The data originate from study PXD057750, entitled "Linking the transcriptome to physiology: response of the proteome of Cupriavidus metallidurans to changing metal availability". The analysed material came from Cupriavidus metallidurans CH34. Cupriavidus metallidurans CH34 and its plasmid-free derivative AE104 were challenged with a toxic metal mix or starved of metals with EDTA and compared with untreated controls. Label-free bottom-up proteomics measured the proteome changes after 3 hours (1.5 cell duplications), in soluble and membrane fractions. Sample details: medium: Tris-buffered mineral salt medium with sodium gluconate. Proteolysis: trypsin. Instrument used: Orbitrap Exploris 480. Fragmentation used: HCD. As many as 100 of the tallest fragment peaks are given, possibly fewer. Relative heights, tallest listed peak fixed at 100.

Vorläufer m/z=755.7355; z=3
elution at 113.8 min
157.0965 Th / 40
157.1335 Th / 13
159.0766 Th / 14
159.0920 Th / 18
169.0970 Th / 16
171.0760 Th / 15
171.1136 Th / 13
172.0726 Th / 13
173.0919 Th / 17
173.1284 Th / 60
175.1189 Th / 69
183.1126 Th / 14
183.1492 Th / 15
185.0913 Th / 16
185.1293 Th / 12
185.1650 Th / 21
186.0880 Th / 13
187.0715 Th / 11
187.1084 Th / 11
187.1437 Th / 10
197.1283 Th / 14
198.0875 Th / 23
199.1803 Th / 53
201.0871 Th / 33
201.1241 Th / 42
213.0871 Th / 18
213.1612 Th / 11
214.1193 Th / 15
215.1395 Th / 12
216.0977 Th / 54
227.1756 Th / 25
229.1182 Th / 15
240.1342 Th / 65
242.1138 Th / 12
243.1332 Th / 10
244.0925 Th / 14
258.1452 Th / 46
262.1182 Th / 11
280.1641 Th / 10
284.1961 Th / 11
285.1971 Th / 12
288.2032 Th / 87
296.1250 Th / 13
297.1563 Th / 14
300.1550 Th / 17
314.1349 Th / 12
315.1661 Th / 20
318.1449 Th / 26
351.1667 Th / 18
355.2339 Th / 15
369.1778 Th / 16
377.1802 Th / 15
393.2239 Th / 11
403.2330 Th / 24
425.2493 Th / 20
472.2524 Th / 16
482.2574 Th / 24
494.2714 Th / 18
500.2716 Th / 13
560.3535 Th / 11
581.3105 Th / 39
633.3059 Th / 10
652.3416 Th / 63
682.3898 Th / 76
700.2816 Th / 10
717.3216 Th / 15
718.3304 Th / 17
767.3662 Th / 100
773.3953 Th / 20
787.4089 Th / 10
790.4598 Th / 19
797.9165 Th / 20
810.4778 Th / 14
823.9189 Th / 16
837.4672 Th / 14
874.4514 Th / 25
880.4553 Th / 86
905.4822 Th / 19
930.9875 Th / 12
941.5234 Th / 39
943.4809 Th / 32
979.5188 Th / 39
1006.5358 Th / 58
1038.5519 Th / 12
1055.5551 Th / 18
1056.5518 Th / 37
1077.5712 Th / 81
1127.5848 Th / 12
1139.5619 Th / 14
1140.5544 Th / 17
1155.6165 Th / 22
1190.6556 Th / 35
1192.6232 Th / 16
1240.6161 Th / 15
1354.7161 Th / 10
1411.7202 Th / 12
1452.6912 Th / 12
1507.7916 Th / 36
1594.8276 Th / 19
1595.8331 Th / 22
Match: GVTVNTVSPGYIATDMVK[Carbamidomethyl]SIR (70%)
Observed mass: 2264.185 Da
Peaks accounted for: 175.1189 -> y1+ | 288.2032 -> y2+ | 560.3535 -> y4+ | 790.4598 -> y6+ | 905.4822 -> y7+ | 1006.5358 -> y8+ | 1077.5712 -> y9+ | 1190.6556 -> y10+ | 1507.7916 -> y13+ | 1594.8276 -> y14+ | 797.9165 -> y14++ | 157.0965 -> b2+ | 258.1452 -> b3+ | 240.1342 -> b3-H2O+ | 242.1138 -> SPG internal | 297.1563 -> TVN-H2O internal | 315.1661 -> TVN internal | 318.1449 -> PGY internal | 1595.8331 -> y14+ 13C